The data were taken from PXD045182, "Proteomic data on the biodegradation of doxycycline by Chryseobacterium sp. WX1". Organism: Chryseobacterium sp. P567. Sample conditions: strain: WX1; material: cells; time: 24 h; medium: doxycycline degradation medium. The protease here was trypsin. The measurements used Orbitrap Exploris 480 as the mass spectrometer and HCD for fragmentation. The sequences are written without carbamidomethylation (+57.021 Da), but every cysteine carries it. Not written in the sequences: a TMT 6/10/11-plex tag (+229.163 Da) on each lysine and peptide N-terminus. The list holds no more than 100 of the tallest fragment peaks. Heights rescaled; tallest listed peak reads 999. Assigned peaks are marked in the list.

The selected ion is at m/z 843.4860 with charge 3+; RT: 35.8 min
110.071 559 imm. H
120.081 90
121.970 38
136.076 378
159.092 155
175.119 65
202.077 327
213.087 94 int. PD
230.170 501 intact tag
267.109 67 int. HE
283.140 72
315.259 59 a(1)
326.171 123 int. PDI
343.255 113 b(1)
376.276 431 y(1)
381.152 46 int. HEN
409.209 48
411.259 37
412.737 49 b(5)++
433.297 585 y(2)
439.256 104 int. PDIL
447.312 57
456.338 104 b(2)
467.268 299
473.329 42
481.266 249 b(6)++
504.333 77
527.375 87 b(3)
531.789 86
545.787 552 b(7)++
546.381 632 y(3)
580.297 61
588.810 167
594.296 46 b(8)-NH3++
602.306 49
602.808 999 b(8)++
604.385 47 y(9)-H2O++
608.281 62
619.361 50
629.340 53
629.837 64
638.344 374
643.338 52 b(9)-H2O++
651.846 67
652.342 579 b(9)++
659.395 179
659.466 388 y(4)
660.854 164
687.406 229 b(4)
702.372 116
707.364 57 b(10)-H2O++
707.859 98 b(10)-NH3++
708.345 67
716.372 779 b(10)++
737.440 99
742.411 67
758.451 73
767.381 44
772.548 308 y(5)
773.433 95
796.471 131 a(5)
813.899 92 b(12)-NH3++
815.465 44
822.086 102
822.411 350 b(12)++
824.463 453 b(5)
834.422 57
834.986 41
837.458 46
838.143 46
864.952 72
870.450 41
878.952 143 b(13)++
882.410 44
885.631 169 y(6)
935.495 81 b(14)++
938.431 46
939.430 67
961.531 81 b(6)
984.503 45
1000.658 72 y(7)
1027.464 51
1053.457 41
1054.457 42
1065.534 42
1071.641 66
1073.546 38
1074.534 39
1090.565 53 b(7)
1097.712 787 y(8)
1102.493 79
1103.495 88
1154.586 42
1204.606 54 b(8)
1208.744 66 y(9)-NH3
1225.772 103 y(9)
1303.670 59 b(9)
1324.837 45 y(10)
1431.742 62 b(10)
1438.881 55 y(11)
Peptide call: LIACHHENVQPDILILGK, high, 99%
PTMs: only the fixed ones
Chemical formula: C108[13C]8H192N28[15N]2O30S
Monoisotopic mass: 2527.4350 Da
Share of listed intensity explained: 69%
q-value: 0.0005
Protein: ornithine aminotransferase (rocD, A0AAD0YWK2)
Location: 247-264
Neutral mass: 2527.436 Da
Order not fixed by the main ion series: none